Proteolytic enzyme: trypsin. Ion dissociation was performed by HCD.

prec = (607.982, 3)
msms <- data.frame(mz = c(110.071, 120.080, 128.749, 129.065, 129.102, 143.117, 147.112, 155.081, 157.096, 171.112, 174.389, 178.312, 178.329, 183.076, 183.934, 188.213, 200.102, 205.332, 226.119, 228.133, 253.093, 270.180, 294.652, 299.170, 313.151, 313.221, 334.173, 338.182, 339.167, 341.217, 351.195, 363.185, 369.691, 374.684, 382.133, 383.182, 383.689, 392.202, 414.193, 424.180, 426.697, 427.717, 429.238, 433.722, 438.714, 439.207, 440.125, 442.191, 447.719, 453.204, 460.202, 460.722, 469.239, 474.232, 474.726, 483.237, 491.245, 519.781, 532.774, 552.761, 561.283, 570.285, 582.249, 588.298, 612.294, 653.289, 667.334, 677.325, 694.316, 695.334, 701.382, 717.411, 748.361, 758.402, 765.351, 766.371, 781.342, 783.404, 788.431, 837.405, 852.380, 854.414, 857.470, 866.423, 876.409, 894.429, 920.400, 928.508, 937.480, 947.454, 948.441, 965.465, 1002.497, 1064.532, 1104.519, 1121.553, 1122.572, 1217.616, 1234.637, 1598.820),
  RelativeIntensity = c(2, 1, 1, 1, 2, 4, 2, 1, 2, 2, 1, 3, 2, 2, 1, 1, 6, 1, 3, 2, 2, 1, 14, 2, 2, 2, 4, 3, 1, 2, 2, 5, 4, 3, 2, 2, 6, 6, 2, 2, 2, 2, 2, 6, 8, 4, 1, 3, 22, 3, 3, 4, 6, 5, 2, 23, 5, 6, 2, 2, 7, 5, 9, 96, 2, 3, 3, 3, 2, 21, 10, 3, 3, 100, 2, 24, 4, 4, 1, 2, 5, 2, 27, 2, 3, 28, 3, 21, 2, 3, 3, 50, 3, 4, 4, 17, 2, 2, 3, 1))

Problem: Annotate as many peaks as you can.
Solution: 147.112 is y1 +K, 363.185 is y3 +SE, 491.245 is y5 +GA, 588.298 is y6 +P, 294.652 is y6²⁺, 701.382 is y7 +L, 351.195 is y7²⁺, 758.402 is y8 +G, 857.470 is y9 +V, 429.238 is y9²⁺, 928.508 is y10 +A, 338.182 is b3 +TVH, 453.204 is b4 +D, 582.249 is b5 +E, 695.334 is b6 +I, 766.371 is b7 +A, 383.689 is b7²⁺, 894.429 is b8 +Q, 447.719 is b8²⁺, 965.465 is b9 +A, 483.237 is b9²⁺, 1064.532 is b10 +V, 532.774 is b10²⁺, 1121.553 is b11 +G, 561.283 is b11²⁺, 1234.637 is b12 +L, 129.102 is y1-H2O, 570.285 is y6-H2O, 519.781 is y11-H2O²⁺, 677.325 is b6-H2O, 339.167 is b6-H2O²⁺, 748.361 is b7-H2O, 374.684 is b7-H2O²⁺, 438.714 is b8-H2O²⁺, 439.207 is b8-NH3²⁺, 947.454 is b9-H2O, 948.441 is b9-NH3, 474.232 is b9-H2O²⁺, 474.726 is b9-NH3²⁺, 1104.519 is b11-NH3, 1217.616 is b12-NH3, 129.065 is internal GA, 143.117 is internal AV-CO, 155.081 is internal PG, 157.096 is internal VG, 171.112 is internal AV, 200.102 is internal AQ, 226.119 is internal PGA, 228.133 is internal AVG, 253.093 is internal HD, 270.180 is internal VGL, 299.170 is internal QAV, 313.151 is internal PGAS, 341.217 is internal AVGL, 382.133 is internal HDE, 442.191 is internal PGASE, 110.071 is immonium H

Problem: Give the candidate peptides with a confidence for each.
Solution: TVHDEIAQAVGLPGASEK
Certainty: 99%
Could also be: -

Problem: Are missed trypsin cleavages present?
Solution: Missed cleavages: none.

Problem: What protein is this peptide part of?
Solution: Pre-mRNA-splicing factor CEF1 (RHTO0S_06e06040g, A0A061AW23, Rhodotorula toruloides), residues 643 to 660; number of other genes with the same peptide: 1.